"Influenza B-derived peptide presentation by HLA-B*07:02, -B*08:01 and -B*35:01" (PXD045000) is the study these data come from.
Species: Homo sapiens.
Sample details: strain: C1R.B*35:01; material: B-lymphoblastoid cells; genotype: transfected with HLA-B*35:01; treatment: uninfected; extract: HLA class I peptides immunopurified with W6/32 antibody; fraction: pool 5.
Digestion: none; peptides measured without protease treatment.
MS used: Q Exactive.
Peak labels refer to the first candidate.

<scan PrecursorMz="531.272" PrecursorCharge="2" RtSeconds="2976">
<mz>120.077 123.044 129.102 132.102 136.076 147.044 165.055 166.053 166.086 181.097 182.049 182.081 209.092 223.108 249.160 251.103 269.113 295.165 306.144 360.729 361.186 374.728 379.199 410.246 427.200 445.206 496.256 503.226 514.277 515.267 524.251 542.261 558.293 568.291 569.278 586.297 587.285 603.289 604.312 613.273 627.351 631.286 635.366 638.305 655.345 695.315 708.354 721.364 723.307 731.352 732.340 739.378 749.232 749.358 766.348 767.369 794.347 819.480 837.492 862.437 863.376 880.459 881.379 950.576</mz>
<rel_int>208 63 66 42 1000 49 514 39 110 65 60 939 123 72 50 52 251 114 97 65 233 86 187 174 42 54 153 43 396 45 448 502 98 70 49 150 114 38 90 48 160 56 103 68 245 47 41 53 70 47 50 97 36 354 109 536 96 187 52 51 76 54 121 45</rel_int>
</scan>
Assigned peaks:
  182.081 y(1)
  295.165 y(2)
  739.378 y(6)
  604.312 b(6)
  767.369 b(7)
  880.459 b(8)
  721.364 y(6)-18
  209.092 b(2)-17
  306.144 b(3)-17
  586.297 b(6)-18
  587.285 b(6)-17
  749.358 b(7)-18
  862.437 b(8)-18
  379.199 internal PPPS
  445.206 internal PPSY
  542.261 internal PPPSY
  558.293 internal PPSYI
  655.345 internal PPPSYI
  136.076 imm Y
Best hit: QPPPPSYIY 98%
Modifications: none | Monoisotopic mass: 1060.5229 Da | Explained intensity: 50% | Backbone bonds with an ion: 4 of 8 | Order not shown by the fragments: Q1-P3, P4-S6